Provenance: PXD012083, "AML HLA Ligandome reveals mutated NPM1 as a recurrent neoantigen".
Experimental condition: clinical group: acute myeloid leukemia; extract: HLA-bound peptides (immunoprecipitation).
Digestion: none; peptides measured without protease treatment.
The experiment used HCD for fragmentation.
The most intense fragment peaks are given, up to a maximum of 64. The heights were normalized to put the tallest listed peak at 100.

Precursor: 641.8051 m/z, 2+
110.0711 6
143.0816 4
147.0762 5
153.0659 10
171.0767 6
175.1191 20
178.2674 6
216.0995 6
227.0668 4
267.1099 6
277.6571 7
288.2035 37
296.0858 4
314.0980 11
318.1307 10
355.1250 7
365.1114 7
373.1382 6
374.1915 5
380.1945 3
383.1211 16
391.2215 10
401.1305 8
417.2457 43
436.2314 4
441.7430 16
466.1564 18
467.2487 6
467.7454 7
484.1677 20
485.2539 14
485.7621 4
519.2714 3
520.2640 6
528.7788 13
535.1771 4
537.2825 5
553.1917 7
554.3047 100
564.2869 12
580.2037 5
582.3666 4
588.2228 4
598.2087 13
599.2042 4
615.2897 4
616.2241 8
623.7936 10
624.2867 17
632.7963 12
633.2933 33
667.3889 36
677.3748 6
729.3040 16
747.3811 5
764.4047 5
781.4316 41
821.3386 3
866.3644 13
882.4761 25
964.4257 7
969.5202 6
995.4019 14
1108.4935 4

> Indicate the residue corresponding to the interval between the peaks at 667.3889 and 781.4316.
That is a gap of 114.0427, so it matches asparagine (N) (residue mass 114.0429).

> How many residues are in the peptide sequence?
It has 11 residues.

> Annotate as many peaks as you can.
* 110.0711 = imm(H)
* 175.1191 = y1
* 216.0995 = internal TN
* 227.0668 = b2
* 267.1099 = internal HE
* 288.2035 = y2
* 296.0858 = b3-18
* 314.0980 = b3
* 373.1382 = a4
* 380.1945 = internal IHE
* 383.1211 = b4-18
* 391.2215 = y6^2
* 401.1305 = b4
* 417.2457 = y3
* 441.7430 = y7^2
* 484.1677 = b5-18
* 485.2539 = y8^2
* 520.2640 = y9-17^2
* 528.7788 = y9^2
* 537.2825 = y4-17
* 554.3047 = y4
* 588.2228 = a6
* 598.2087 = b6-18
* 616.2241 = b6
* 632.7963 = precursor-18^2
* 633.2933 = precursor-17^2
* 667.3889 = y5
* 729.3040 = b7
* 764.4047 = y6-17
* 781.4316 = y6
* 866.3644 = b8
* 882.4761 = y7
* 969.5202 = y8
* 995.4019 = b9
* 1108.4935 = b10

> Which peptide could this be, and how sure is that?
1. [Gln->pyro-Glu]-QDSSTNIHELR (confidence 99%)

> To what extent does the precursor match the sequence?
+0.5 ppm, based on a calculated m/z of 641.8047.

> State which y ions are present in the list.
y1, y2, y3, y4, y5, y6, y7, y8 and y9.